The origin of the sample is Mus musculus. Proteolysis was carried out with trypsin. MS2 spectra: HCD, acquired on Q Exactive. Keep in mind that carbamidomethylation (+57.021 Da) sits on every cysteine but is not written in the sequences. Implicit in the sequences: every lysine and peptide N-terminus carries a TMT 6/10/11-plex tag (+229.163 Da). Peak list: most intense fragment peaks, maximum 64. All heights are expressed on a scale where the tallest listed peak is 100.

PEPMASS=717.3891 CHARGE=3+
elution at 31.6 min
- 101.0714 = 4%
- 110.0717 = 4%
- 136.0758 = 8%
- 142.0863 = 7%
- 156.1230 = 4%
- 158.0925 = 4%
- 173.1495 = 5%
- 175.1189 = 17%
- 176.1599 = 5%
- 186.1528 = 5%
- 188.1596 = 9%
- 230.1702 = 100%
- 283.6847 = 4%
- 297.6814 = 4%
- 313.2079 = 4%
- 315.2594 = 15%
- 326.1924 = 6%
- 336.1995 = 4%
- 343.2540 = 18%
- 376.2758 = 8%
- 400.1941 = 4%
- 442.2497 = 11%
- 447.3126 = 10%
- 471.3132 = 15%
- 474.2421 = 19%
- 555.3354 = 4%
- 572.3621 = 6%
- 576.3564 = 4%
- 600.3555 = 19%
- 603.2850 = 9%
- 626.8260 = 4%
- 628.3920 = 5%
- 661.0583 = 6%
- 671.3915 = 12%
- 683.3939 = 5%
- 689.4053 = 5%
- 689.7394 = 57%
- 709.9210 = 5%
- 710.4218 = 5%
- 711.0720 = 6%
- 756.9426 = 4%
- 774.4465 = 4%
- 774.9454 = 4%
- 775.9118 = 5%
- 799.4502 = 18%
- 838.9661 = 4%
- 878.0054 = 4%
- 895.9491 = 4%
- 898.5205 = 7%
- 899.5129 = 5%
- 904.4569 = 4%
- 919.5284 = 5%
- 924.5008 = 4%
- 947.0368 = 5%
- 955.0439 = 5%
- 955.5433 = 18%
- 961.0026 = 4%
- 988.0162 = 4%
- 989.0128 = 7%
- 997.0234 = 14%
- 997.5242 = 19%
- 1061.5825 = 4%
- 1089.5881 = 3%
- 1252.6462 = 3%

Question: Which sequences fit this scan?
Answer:
1) LQEAQVYKEEGNQR, very high, 99%

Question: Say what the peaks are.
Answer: {"y(1)": 175.1189, "y(4)": 474.2421, "y(5)": 603.2850, "y(7)": 1089.5881, "y(8)": 1252.6462, "y(8)++": 626.8260, "y(11)++": 775.9118, "y(13)++": 904.4569, "b(1)": 343.2540, "b(2)": 471.3132, "b(3)": 600.3555, "b(4)": 671.3915, "b(5)": 799.4502, "b(6)": 898.5205, "b(7)": 1061.5825, "b(8)++": 709.9210, "b(9)++": 774.4465, "b(10)++": 838.9661, "b(12)++": 924.5008, "y(1)-NH3": 158.0925, "y(3)-NH3": 400.1941, "y(13)-NH3++": 895.9491, "a(1)": 315.2594, "a(3)": 572.3621, "immonium Q": 101.0714, "immonium Y": 136.0758, "tag ion": 230.1702, "b(8)++ 13C": 710.4218, "b(9)++ 13C": 774.9454}

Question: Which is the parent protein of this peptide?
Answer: Tetratricopeptide repeat protein 9C (Ttc9c, Q810A3), residues 5 to 18.

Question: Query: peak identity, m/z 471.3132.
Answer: m/z 471.3132 is identified as b(2), representing the first 2 residues (LQ), charge 1+.

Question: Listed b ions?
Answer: b1, b2, b3, b4, b5, b6, b7, b8, b9, b10 and b12.